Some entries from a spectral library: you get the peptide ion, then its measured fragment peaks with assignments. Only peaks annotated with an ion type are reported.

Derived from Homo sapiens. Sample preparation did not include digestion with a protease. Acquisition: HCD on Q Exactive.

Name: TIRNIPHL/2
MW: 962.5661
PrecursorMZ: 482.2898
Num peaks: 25
110.071 24 imm H
112.087 13 imm R-NH3
132.102 15 y1
187.144 17 a2
207.124 13 internal PH-CO
215.139 4 b2
235.119 19 internal PH
251.150 3 y2-H2O
269.161 24 y2
299.687 15 b5++
339.208 6 b6-H2O++
348.214 29 b6++
366.213 29 y3
371.240 3 b3
416.743 42 b7++
468.254 3 b4-NH3
473.284 8 parent-H2O++
473.778 5 parent-NH3++
485.282 18 b4
570.372 27 a5
598.366 100 b5
695.419 12 b6
732.415 5 y6-NH3
749.439 5 y6
832.478 7 b7
Confidence: 0.99

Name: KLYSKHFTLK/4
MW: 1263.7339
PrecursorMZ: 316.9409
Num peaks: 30
136.075 100 imm Y
147.113 69 y1
216.134 13 internal SK
225.160 14 b2-NH3
242.186 8 b2
249.160 25 internal LY-CO
254.660 14 y4++
260.197 33 y2
277.155 6 internal LY
285.134 11 internal HF
312.684 79 parent-NH3++++
312.935 65 parent-NH3++++ M+1
323.189 13 y5++
341.859 6 y8+++
361.244 30 y3
370.215 6 b6-H2O++
370.708 10 b6-NH3++
373.551 8 b9+++
379.554 14 y9+++
387.237 6 y6++
388.222 6 b3-NH3
421.748 5 y7-H2O++
430.753 35 y7++
494.766 7 b8-NH3++
503.280 15 b8++
508.313 16 y4
512.284 42 y8++
603.348 6 b5-NH3
627.361 9 y5-H2O
645.372 21 y5
Confidence: 0.99

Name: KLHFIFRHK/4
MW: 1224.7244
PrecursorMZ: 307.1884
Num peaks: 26
129.102 100 y1-H2O
130.086 70 y1-NH3
147.112 37 y1
181.613 59 b3-NH3++
283.170 19 y6+++
294.174 33 y4++
302.932 81 parent-NH3++++
303.182 19 parent-NH3++++ M+1
328.856 45 y7+++
350.716 43 y5++
360.547 30 b8+++
362.218 38 b3-NH3
366.551 50 y8+++
379.245 15 b3
398.219 24 internal LHF
415.740 20 y6-NH3++
424.250 52 y6++
441.236 12 internal FRH
463.274 14 b7-NH3++
492.780 32 y7++
509.289 18 b4-NH3
564.330 15 internal FIFR
569.329 29 y4-H2O
570.318 17 y4-NH3
587.341 63 y4
700.427 34 y5
Confidence: 0.99

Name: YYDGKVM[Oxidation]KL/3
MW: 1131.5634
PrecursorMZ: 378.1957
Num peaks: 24
132.102 4 y1
136.075 100 imm Y
186.124 2 internal GK
247.110 2 internal VM[Oxidation]
251.102 4 internal YD-CO
260.196 4 y2
276.137 2 internal M[Oxidation]K
279.098 3 internal YD
299.139 8 a2
314.213 2 y6-CH4SO++
346.212 7 y6++
371.727 3 y7-CH4SO++
394.720 1 y7-H2O++
395.213 1 y7-NH3++
400.218 1 internal DGKV
403.725 7 y7++
407.232 3 y3
453.257 4 y8-CH4SO++
485.257 7 y8++
506.300 3 y4
627.419 2 y6-CH4SO
691.415 3 y6
742.445 2 y7-CH4SO
806.443 4 y7
Confidence: 0.99